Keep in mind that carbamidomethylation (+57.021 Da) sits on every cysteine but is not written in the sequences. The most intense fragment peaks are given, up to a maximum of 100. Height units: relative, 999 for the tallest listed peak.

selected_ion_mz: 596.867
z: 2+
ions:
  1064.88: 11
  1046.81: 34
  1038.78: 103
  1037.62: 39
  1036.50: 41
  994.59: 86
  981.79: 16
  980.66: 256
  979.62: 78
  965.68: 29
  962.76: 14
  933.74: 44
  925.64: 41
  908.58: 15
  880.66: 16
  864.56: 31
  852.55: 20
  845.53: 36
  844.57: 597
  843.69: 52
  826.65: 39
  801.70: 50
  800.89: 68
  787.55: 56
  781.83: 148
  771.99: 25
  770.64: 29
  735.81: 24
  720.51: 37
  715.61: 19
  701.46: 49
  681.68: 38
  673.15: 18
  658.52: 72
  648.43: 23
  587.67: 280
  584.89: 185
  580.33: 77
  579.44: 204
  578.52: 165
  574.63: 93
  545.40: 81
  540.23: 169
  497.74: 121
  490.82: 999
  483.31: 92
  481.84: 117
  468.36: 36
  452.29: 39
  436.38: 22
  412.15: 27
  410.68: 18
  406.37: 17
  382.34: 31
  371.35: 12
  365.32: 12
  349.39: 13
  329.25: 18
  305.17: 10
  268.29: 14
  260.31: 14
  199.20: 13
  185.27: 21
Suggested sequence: LVK(+8)GELYNIK(+8)
Probability: 99%
Modifications: a heavy SILAC label on K3 and a heavy SILAC label on K10
Theoretical neutral mass: 1191.7198 Da
Cleavages seen: 9 of 9
Protein: Ribitol-5-phosphate cytidylyltransferase 1 (tarI1, Q99WW8)
Protein positions: 208-217
Observed mass: 1191.719 Da
Peak annotations:
- 490.82: y8++
- 844.57: y7
- 980.66: y8
- 540.23: y9++
- 481.84: y8-H2O++
- 1038.78: b9
- 545.40: y4
- 658.52: y5
- 787.55: y6
- 925.64: b8
- 826.65: y7-H2O
- 845.53: y7 isotope
- 382.34: y3
- 648.43: b6
- 185.27: a2
- 981.79: y8 isotope
- 268.29: y2
- 349.39: b3

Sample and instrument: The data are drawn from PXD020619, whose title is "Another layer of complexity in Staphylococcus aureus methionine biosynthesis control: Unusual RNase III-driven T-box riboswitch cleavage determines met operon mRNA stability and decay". Source species: Staphylococcus aureus subsp. aureus str. Newman. Recorded for this sample: strain: Newman; material: cells; medium: chemically defined medium without methionine; treatment: methionine addition after methionine deprivation; dose: 10 mM methionine. Digestion enzyme: trypsin. The fragment scans are low resolution (about ±0.5 m/z).